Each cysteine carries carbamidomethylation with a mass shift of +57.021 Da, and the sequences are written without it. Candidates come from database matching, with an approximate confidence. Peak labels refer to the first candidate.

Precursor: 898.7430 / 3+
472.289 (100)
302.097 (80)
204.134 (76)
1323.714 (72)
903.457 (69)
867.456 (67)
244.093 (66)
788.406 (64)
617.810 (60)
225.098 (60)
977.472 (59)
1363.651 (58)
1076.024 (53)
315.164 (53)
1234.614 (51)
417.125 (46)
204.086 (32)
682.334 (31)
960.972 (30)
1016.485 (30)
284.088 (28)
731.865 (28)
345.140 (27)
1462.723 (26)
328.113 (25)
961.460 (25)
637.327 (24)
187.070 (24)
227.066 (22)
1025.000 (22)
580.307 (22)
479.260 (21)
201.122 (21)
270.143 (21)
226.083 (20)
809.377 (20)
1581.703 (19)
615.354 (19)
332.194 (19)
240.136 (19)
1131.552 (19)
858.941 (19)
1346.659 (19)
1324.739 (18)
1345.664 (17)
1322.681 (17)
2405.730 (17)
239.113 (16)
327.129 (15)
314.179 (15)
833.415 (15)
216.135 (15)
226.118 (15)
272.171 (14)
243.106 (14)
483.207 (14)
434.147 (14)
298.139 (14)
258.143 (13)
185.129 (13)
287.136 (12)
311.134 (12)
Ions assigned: none
Best hit: unknown
Observed mass: 2693.207 Da

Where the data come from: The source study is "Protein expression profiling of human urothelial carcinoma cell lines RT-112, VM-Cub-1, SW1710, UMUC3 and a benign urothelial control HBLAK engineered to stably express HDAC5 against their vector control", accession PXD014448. The material is from Homo sapiens. Sample details: strain: SW1710; material: cultured cells; genotype: HDAC5 overexpression (lentiviral); health: urothelial carcinoma; medium: DMEM GlutaMAX with 10% fetal calf serum. Digestion of the proteins employed trypsin. Setup: Q Exactive, HCD.